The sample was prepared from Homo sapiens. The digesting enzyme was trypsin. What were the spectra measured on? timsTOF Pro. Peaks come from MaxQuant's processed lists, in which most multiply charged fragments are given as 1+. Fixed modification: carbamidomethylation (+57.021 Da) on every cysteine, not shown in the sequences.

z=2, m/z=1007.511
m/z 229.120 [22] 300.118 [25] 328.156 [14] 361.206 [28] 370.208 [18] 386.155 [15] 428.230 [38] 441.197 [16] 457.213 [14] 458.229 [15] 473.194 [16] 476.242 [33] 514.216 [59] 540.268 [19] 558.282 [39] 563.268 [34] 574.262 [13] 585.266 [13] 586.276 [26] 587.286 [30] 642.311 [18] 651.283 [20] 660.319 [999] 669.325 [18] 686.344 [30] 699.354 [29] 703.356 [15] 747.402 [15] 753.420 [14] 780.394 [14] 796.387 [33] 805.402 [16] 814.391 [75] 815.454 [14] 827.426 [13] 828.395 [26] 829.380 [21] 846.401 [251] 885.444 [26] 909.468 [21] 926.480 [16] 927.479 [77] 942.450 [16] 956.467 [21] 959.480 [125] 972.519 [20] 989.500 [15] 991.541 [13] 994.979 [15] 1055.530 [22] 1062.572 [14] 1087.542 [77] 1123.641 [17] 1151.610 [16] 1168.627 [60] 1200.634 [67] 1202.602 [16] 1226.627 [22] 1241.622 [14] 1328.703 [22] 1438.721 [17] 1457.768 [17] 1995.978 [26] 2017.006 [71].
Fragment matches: 361.206: y3, 476.242: y4, 563.268: y5, 660.319: y6, 846.401: y7, 959.480: y8, 1087.542: y9, 1200.634: y10, 1328.703: y11, 229.120: b2, 558.282: b5, 686.344: b6, 814.391: b7, 927.479: b8, 1055.530: b9, 1168.627: b10, 458.229: y4-H2O, 642.311: y6-H2O, 828.395: y7-H2O, 829.380: y7-NH3, 942.450: y8-NH3, 1438.721: y12-H2O, 540.268: b5-H2O, 796.387: b7-H2O, 909.468: b8-H2O, 1151.610: b10-NH3, 300.118: PSD internal, 370.208: QQL internal, 428.230: QLW internal, 514.216: PSDVD internal
Peptide: VELSEQQLQLWPSDVDK [99%]
Modified residues: none
Molecular formula: C89H140N22O31
Monoisotopic mass: 2013.0055 Da
Share of listed intensity explained: 78%
Bonds covered: 11 of 16
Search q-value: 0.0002
Source protein: 2',3'-cyclic-nucleotide 3'-phosphodiesterase (CNP, P09543)
Position in protein: 300-316
Protein's organism: Homo sapiens
Observed mass: 2013.007 Da
Order not fixed by the main ion series: V1-E2, L3-E5, V15-K17